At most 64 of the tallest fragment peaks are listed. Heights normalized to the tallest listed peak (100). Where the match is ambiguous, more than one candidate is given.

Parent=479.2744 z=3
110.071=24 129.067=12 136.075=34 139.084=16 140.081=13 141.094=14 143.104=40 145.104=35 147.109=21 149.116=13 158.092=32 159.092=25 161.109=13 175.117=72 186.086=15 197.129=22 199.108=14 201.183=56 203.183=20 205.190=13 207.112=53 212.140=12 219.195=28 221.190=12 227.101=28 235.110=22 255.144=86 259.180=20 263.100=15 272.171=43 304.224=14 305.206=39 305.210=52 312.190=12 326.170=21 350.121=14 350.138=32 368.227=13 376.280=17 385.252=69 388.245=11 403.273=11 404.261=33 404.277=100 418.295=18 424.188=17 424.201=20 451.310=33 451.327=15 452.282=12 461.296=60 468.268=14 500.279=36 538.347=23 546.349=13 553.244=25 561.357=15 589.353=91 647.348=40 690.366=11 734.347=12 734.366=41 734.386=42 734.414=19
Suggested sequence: (itraq8)-VGQISFDLPR 99%
Elemental formula: C58[13C]7H106N17[15N]O18
Precursor error: -8.6 ppm
Explained intensity: 43%
Backbone bonds with an ion: 9 of 9
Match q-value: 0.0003
Protein: AAA+ ATPase domain-containing protein (AFG3L2, A0ABI7W9F3)
Position in protein: 671-680
Taxon: Felis catus
Observed mass: 1434.801 Da
Residues whose order the peaks leave open: none
Fragment annotation:
m/z 158.09: y1-NH3+
m/z 175.12: y1+
m/z 255.14: y2-NH3+
m/z 272.17: y2+
m/z 305.21: whole tag
m/z 326.17: internal-DLP
m/z 368.23: y3-NH3+
m/z 376.28: a1+
m/z 385.25: y3+
m/z 404.28: b1+
m/z 461.30: b2+
m/z 500.28: y4+
m/z 561.36: a3+
m/z 589.35: b3+
m/z 647.35: y5+
m/z 734.39: y6+

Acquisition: The material is from Felis catus. Experimental condition: time: 7 days post-infection. Digested with trypsin. Mass spectrometer: TripleTOF 5600.